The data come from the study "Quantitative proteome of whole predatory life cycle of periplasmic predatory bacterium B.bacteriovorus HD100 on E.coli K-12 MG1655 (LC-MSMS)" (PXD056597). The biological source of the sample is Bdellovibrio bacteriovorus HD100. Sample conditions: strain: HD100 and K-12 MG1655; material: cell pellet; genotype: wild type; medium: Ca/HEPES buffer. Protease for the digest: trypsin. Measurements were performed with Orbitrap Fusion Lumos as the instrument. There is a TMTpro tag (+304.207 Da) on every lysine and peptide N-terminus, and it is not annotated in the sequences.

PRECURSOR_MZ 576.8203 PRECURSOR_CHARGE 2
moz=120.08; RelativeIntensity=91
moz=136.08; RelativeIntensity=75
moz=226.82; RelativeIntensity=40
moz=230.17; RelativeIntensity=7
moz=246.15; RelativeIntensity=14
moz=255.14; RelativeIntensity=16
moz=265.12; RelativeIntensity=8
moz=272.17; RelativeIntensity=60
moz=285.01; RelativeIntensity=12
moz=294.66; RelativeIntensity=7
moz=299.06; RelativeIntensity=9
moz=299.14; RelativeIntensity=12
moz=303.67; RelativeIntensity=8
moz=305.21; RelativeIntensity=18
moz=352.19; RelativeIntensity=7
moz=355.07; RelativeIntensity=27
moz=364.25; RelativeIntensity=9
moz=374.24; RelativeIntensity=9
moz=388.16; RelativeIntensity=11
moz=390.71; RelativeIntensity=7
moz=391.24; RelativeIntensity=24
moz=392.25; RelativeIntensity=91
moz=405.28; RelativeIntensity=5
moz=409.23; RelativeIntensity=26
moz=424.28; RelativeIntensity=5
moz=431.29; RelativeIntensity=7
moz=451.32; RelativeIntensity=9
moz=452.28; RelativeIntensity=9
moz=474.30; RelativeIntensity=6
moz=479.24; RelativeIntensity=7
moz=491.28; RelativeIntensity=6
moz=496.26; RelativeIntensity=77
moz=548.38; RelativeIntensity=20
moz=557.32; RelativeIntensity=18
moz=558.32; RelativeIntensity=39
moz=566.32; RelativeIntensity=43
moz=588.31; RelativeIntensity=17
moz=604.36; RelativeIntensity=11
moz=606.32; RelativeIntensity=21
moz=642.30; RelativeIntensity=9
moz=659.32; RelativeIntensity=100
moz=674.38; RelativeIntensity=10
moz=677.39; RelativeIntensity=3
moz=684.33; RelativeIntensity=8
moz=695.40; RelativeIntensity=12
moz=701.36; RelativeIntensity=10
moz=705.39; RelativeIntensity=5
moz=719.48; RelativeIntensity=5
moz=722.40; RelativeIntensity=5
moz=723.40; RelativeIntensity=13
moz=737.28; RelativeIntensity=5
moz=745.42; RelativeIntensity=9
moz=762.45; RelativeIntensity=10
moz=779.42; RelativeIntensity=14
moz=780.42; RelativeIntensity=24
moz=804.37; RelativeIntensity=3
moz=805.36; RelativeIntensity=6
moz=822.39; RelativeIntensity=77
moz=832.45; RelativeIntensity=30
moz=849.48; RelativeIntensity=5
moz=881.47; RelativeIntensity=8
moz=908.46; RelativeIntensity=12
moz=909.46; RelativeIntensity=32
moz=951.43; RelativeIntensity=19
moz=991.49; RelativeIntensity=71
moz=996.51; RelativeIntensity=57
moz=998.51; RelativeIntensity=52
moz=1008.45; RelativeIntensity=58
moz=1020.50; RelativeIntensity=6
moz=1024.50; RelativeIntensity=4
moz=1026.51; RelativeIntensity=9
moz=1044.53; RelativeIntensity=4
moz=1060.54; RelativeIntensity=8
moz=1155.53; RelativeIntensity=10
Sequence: FNPVSER [90%]
Modifications: only the fixed ones | Monoisotopic mass: 1151.6260 Da | Mass error: +0.1 ppm | Share of listed intensity explained: 15% | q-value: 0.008 | Residues the ladder does not order: P3-V4, E6-R7
Peak identities: {"imm(F)": 120.08, "tag ion": 305.21, "a1": 424.28, "b1": 452.28, "b2": 566.32, "y6-NH3": 684.33, "y6": 701.36, "b4-NH3": 745.42, "b4": 762.45, "b5-NH3": 832.45, "b5": 849.48}
Apparently also in the isolation window: SPSFGEYYSHPR/3 at m/z 577.62, with y2 272.17, y3 409.23, y4 496.26, y5 659.32, b4 723.40, b5 780.42, y6 822.39, b6 909.46, y7 951.43, y8 1008.45, y9 1155.53